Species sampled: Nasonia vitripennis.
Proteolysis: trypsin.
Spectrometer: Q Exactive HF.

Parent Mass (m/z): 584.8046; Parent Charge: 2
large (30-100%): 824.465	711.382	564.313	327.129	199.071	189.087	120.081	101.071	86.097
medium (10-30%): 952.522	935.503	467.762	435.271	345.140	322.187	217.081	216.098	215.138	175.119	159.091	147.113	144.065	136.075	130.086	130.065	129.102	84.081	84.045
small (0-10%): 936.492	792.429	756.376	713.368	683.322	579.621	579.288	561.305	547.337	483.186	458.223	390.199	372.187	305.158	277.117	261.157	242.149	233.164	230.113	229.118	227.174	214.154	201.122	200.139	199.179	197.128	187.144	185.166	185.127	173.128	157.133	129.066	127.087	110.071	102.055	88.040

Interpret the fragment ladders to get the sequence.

Given a precursor m/z of 584.8046 and a charge of 2+, the neutral mass equals 1167.595 Da.

Reading from the C-terminal end, the y series starts at water plus a proton (19.018):
y1 175.119: +156.101 = R
y2 322.187: +147.068 = F
y3 435.271: +113.084 = L/I
y4 564.313: +129.042 = E
y5 711.382: +147.069 = F
y6 824.465: +113.083 = L/I
y7 952.522: +128.057 = Q
The gap from the last y ion to the whole peptide (MH+) is 216.08, which corresponds to a gap that may be D + T, or E + S (this step gives no order)

The b series is read from the N-terminus and starts from a proton (1.007):
b2 217.081: +216.074 = a gap that may be D + T, or E + S (this step gives no order)
b3 345.140: +128.059 = Q
b4 458.223: +113.083 = L/I

Sequence with mass gaps: <gap 216.074>QLFELFR. L = Leu or Ile.

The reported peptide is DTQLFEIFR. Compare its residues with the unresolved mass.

DT weighs 216.075, for the gap of 216.074.
Total: 1167.592 Da calculated, 1167.595 Da from the precursor.

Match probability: 99%
Labelled peaks: imm L/I 86.097 | y5+ 711.382 | y6+ 824.465 | imm F 120.081 | imm Q 101.071 | b2-H2O+ 199.071 | y4+ 564.313 | a2+ 189.087 | b3-H2O+ 327.129 | y1+ 175.119 | b2+ 217.081 | y3+ 435.271 | imm E-H2O 84.045 | b3+ 345.140 | y7+ 952.522 | y7-H2O++ 467.762 | y2+ 322.187 | y7-NH3+ 935.503 | int LF-CO 233.164 | b4+ 458.223 | imm E 102.055 | int FE 277.117 | int QL 242.149 | int QL-CO 214.154 | a1+ 88.040 | y2-NH3+ 305.158 | int LF 261.157 | int TQ 230.113 | int LFE 390.199